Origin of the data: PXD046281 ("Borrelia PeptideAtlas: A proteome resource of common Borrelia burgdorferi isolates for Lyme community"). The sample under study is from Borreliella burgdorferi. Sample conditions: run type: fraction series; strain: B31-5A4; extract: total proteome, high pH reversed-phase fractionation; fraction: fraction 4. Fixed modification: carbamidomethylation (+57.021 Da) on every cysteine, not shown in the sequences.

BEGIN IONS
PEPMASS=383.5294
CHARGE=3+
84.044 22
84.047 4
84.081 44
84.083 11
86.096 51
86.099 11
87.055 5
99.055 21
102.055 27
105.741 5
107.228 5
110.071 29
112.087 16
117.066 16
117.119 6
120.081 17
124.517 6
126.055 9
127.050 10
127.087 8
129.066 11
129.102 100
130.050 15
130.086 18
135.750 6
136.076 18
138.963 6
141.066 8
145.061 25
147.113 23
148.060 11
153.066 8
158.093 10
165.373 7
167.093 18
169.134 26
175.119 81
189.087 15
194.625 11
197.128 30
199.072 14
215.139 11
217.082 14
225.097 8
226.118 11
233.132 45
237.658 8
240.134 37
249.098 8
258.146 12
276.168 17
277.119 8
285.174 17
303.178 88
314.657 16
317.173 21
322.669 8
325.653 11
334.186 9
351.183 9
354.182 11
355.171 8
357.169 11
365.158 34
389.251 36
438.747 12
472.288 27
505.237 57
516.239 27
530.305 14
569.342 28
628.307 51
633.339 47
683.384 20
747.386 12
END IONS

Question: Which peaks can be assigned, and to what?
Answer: 175.119 -> y1, 276.168 -> y2, 389.251 -> y3, 633.339 -> y5, 317.173 -> y5²⁺, 747.386 -> y6, 145.061 -> b2, 516.239 -> b5, 158.093 -> y1-NH3, 472.288 -> y4-CH4SO, 569.342 -> y5-CH4SO, 285.174 -> y5-CH4SO²⁺, 683.384 -> y6-CH4SO, 127.050 -> b2-H2O, 117.066 -> a2, 84.044 -> Imm-E-H2O, 84.081 -> Imm-K-NH3, 86.096 -> Imm-L/I, 87.055 -> Imm-N, 102.055 -> Imm-E, 112.087 -> Imm-R-NH3

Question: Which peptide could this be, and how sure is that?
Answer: GSEKNPM[Oxidation]LTR
Certainty: 99%